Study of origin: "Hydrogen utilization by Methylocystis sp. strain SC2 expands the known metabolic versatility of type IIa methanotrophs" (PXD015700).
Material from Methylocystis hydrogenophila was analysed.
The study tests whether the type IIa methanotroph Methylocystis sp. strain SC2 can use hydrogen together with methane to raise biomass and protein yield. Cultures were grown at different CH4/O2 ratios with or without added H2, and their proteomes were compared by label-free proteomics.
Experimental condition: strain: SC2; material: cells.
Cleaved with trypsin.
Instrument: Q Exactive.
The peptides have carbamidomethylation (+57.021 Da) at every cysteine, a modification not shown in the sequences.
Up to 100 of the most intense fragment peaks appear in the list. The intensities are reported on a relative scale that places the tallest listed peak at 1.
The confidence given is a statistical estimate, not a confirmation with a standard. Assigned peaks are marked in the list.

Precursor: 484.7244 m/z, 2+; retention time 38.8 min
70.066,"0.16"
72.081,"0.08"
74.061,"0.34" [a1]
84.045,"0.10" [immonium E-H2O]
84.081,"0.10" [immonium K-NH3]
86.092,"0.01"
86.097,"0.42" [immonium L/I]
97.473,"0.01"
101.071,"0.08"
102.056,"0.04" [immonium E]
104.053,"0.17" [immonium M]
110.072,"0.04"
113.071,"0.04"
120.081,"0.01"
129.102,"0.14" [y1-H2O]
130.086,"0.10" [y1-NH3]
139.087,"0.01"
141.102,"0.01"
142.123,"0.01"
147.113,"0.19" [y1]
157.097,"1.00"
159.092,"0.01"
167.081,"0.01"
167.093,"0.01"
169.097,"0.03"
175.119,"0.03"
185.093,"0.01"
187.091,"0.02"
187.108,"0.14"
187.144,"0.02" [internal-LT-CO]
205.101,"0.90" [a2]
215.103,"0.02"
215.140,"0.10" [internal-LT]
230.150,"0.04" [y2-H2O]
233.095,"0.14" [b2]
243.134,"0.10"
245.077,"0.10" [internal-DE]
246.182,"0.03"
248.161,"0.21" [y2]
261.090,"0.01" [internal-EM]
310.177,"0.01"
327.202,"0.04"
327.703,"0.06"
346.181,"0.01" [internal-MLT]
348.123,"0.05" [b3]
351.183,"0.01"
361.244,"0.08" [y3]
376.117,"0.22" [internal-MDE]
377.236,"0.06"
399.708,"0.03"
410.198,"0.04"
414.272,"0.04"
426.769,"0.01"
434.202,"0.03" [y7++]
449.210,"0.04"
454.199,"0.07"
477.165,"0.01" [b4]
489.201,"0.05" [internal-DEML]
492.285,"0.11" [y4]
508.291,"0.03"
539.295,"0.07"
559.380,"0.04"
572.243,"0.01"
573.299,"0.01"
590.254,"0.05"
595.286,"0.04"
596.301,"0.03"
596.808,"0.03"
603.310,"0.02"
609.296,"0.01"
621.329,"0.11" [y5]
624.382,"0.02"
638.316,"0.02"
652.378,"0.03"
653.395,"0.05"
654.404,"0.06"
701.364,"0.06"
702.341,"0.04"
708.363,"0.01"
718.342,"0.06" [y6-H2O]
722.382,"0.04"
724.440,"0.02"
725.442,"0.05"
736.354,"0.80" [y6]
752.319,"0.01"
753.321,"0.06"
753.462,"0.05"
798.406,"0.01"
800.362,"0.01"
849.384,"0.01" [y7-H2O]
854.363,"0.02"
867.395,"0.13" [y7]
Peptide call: TMDEMLTK (99%)
PTMs: none | Theoretical neutral mass: 967.4355 Da | Intensity explained: 60% | Bonds covered: 7 of 7 | Measured neutral mass: 967.434 Da | Stretches of unproven order: none